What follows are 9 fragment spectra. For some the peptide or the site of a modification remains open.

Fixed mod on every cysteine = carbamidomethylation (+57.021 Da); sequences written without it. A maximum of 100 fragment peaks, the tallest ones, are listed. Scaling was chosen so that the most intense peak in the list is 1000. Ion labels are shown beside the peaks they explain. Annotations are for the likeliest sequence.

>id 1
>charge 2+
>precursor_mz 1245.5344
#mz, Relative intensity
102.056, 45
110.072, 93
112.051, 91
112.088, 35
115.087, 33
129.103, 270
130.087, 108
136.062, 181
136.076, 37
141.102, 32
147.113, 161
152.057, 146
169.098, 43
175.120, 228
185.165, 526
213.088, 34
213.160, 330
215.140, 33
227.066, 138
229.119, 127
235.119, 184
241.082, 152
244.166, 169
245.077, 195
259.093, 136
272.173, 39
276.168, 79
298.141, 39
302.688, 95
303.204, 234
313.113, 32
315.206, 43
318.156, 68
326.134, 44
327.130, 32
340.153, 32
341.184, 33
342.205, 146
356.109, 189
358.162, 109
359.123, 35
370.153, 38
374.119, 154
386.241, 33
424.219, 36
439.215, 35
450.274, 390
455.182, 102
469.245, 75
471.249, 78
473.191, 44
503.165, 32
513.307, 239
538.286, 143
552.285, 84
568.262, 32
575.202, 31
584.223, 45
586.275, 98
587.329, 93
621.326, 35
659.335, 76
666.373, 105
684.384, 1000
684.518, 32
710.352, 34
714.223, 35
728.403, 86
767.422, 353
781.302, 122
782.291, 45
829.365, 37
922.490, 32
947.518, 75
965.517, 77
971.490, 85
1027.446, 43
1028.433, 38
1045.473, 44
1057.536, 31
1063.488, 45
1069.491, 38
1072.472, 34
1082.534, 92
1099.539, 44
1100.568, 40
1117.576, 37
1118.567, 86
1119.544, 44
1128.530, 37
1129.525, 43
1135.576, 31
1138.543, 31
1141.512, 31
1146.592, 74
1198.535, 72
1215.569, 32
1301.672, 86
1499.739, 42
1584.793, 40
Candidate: no confident match

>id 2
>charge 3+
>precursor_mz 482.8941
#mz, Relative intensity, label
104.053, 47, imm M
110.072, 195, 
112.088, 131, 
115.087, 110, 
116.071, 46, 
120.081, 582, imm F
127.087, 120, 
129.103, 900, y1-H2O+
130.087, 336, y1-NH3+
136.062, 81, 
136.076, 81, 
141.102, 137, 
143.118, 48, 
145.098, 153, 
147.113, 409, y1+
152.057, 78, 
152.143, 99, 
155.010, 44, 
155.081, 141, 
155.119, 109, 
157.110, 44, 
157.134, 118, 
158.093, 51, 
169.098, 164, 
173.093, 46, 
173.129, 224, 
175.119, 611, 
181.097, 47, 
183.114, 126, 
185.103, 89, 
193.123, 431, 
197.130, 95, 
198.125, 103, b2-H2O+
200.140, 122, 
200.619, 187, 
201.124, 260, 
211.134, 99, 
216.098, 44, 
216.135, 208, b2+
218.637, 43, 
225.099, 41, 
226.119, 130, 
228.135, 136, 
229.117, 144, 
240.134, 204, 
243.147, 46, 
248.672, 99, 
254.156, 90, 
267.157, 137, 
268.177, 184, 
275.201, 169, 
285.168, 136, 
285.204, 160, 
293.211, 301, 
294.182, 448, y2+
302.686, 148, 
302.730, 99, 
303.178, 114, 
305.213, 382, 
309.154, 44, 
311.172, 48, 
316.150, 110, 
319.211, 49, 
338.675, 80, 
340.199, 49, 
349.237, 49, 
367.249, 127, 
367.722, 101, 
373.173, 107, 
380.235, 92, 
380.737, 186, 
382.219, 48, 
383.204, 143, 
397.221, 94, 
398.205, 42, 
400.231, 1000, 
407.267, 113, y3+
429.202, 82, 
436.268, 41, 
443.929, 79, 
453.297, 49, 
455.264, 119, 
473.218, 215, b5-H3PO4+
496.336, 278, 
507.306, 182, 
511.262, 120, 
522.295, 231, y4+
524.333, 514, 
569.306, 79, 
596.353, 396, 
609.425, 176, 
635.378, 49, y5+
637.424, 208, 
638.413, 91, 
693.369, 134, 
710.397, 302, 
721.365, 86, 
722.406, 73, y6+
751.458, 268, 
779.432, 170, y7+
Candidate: SKS(+79.97)MGPGSLDIFK
Est. probability: 80%
Close rivals: S(+79.97)KSMGPGSLDIFK, 15%
The peaks do not settle the modification site.

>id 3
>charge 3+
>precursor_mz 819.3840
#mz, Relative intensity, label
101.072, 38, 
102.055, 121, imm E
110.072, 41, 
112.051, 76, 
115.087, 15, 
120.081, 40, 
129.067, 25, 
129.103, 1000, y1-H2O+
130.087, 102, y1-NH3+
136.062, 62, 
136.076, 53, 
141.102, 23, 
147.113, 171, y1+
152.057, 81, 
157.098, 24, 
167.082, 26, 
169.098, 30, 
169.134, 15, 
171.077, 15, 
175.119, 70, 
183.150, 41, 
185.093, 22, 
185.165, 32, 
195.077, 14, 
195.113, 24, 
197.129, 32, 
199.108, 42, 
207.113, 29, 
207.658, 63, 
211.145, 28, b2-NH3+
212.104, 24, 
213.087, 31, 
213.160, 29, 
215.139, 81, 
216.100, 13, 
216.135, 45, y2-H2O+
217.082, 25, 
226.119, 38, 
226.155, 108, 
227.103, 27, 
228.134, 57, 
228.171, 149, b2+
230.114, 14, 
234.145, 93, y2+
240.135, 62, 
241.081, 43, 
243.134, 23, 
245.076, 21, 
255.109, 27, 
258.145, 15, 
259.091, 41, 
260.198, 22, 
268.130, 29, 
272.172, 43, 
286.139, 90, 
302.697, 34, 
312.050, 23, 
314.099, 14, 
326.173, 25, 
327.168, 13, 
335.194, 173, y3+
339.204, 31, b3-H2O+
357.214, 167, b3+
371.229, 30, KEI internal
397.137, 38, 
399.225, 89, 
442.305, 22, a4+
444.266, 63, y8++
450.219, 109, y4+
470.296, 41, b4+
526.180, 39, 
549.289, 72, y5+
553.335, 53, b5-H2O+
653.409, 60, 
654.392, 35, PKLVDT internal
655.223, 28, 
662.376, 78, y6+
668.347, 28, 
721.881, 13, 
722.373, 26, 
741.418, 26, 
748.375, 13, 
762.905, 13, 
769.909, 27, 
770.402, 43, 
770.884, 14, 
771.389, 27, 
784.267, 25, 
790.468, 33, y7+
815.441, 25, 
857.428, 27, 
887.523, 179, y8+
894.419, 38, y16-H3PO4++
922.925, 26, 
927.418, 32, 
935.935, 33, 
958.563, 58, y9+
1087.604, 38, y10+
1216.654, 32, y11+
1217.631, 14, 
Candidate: VKEITS(+79.97)EDEEEEAPKLVDTSK
Est. probability: 80%
Close rivals: VKEIT(+79.97)SEDEEEEAPKLVDTSK, 15%
The peaks do not settle the modification site.

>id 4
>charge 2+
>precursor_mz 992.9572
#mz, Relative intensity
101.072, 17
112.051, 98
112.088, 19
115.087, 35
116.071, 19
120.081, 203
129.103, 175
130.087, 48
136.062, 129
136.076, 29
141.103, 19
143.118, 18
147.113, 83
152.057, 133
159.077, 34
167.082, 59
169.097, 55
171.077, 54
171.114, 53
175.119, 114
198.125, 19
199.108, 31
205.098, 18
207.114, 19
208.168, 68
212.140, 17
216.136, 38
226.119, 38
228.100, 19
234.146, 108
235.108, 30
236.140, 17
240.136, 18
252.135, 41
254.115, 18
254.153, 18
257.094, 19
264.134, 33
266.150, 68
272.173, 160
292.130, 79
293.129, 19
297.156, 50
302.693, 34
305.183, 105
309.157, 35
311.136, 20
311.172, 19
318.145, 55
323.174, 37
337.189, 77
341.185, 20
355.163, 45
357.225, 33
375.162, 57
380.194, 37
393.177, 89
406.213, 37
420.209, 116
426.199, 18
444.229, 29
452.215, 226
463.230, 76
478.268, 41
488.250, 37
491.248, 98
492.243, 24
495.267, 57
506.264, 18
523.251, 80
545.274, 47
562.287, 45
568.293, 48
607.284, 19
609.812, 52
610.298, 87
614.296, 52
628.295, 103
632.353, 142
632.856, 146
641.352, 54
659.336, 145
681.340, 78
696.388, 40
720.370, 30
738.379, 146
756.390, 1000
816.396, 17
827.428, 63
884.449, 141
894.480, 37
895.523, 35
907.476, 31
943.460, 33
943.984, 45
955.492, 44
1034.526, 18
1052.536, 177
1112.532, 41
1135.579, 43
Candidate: no peptide assigned

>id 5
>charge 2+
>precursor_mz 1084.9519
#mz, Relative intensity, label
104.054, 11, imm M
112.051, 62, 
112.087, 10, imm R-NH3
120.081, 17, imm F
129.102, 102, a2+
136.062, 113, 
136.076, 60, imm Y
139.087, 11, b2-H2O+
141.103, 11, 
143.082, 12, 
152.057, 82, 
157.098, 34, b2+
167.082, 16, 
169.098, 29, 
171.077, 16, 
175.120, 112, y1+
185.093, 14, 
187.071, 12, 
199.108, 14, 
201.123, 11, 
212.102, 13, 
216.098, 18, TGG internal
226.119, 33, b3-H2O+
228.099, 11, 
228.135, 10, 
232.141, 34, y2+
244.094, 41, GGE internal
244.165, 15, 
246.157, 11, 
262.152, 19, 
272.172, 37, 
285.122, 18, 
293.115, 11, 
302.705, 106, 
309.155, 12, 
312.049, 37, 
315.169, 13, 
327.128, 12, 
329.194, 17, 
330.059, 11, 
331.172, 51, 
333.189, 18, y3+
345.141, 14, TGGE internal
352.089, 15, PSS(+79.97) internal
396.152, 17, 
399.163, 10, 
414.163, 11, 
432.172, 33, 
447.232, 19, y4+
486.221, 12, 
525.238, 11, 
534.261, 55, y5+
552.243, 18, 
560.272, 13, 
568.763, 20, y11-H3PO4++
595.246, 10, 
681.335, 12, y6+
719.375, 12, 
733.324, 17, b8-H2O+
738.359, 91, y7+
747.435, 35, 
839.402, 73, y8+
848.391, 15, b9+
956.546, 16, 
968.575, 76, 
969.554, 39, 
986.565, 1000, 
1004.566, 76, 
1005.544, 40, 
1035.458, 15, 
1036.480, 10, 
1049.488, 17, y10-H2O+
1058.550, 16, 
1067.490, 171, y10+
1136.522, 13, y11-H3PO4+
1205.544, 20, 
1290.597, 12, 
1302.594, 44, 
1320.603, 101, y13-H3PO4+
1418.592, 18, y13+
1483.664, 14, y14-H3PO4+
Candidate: GVSTGGEYPSS(+79.97)PMTGFSNTGR
Est. probability: 98%
Close rivals: none close

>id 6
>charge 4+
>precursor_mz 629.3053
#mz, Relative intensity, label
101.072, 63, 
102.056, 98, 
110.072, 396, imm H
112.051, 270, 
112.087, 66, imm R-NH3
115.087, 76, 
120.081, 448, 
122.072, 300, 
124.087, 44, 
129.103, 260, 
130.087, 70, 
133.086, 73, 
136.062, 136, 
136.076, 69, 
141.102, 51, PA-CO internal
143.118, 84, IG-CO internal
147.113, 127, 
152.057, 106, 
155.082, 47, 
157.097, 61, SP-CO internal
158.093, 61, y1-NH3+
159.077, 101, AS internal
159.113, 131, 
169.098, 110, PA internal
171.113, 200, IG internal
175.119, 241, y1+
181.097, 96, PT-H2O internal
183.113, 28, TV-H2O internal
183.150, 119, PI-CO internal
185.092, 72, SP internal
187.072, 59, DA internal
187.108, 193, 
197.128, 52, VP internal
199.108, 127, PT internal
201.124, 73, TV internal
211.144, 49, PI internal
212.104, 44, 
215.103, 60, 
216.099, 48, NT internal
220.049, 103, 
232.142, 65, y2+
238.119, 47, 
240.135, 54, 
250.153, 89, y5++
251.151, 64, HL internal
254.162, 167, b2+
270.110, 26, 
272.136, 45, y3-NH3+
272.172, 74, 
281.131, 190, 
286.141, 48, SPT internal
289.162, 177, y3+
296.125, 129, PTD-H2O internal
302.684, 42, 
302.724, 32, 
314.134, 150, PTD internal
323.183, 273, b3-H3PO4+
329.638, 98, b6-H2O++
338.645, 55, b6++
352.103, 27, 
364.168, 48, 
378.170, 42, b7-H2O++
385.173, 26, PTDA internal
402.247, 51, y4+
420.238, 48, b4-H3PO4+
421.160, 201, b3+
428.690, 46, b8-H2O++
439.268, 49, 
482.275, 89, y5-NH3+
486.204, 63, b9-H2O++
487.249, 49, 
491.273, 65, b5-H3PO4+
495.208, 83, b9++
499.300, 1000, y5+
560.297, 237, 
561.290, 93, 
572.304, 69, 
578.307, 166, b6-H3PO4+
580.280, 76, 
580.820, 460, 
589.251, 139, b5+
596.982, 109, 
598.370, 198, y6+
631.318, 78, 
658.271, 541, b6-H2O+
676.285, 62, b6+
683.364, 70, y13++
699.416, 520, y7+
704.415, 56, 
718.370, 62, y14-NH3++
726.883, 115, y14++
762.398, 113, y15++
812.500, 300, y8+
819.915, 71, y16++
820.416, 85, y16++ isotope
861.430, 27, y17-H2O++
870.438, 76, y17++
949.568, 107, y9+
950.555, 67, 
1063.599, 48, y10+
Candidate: PRS(+79.97)PASPTDASSNTNHLTVPIGGR picked at isotope +2
Est. probability: 99%
Close rivals: none close

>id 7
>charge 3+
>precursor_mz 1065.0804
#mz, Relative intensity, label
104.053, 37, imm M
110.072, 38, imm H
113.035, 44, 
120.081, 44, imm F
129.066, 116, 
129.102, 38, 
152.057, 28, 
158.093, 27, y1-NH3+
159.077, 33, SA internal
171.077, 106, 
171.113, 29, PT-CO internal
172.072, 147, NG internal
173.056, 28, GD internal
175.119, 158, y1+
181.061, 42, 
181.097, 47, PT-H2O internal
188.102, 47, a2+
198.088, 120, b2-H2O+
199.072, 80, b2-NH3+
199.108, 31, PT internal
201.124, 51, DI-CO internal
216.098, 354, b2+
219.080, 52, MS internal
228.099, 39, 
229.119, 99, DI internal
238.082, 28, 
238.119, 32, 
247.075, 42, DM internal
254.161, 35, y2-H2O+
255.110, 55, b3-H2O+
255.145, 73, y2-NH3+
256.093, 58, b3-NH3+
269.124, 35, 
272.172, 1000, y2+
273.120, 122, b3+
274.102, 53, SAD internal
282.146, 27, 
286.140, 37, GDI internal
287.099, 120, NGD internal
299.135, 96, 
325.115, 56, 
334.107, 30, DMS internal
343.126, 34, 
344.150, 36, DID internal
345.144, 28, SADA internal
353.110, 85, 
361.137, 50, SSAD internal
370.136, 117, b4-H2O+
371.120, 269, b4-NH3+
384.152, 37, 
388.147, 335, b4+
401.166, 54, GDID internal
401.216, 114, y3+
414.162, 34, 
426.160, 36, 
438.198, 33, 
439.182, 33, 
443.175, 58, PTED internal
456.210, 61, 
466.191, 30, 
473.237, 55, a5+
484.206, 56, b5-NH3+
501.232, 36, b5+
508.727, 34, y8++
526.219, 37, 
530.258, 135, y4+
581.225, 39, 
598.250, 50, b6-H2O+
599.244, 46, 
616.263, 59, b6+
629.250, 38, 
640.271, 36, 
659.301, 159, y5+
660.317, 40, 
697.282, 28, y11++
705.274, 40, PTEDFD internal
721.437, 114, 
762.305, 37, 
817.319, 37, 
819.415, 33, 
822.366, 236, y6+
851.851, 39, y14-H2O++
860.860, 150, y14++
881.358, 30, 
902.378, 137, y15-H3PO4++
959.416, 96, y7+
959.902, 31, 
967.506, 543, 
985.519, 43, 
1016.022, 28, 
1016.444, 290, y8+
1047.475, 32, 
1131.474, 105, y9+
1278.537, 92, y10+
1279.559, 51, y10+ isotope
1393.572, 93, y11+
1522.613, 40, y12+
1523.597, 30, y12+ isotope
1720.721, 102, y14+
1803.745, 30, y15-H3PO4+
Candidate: TNGDIDMSSADANT(+79.97)PTEDFDGHYEEEPR
Est. probability: 95%
Close rivals: none close

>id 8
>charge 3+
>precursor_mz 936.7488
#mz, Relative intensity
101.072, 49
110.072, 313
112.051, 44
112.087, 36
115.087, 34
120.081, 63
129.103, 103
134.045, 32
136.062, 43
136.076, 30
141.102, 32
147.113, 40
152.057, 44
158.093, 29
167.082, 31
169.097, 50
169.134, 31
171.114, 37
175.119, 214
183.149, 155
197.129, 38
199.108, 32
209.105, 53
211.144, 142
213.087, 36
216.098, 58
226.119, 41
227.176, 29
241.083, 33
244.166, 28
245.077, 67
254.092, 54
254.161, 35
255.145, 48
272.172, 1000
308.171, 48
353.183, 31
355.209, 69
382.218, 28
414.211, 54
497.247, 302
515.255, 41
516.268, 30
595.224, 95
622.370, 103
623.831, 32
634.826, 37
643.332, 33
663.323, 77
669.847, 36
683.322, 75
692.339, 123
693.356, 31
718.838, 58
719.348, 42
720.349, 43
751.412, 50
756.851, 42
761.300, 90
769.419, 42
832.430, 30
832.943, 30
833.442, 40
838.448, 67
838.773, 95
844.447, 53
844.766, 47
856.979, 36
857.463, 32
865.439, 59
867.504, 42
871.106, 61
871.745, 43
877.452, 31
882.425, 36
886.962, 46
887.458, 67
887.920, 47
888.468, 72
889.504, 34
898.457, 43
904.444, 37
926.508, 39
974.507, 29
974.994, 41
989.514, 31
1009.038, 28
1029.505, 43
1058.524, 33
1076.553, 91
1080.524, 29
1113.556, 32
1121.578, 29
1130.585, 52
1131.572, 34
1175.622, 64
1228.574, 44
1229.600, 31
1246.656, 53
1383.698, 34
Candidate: no confident match

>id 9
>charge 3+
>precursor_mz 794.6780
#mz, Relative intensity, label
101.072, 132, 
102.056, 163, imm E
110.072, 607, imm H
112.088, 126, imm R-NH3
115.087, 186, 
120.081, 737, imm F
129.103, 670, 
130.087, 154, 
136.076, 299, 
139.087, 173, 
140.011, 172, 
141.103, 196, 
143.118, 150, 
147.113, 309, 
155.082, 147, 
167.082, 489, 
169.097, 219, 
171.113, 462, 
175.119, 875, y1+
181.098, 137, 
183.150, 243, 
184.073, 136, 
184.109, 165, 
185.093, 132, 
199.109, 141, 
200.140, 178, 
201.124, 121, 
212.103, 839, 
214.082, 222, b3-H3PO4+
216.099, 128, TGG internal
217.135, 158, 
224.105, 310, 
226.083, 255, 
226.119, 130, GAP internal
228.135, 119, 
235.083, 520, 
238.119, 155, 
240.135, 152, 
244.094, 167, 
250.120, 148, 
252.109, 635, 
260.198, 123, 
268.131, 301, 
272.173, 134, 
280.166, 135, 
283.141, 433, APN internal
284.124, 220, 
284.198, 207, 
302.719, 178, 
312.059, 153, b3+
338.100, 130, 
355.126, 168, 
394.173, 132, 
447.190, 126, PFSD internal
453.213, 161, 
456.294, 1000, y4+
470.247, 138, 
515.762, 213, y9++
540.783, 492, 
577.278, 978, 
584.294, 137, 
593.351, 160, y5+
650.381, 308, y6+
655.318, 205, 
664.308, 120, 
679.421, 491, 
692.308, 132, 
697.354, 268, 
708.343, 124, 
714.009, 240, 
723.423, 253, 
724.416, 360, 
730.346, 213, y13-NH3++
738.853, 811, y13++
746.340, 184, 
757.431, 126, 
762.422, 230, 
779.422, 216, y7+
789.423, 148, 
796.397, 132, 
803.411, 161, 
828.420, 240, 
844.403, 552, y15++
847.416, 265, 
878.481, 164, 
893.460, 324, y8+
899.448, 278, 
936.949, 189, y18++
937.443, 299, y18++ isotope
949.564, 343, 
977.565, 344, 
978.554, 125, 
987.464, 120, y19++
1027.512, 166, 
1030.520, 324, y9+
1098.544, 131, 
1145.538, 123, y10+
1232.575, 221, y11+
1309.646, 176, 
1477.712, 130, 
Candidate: SGS(+79.97)PTGGAPNPFSDHNEGHPALR
Est. probability: 85%
Close rivals: S(+79.97)GSPTGGAPNPFSDHNEGHPALR, 10%
The peaks do not settle the modification site.

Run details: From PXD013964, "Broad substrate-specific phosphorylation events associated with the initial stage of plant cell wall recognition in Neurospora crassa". The sample was prepared from Neurospora crassa. Instrument of acquisition: Q Exactive.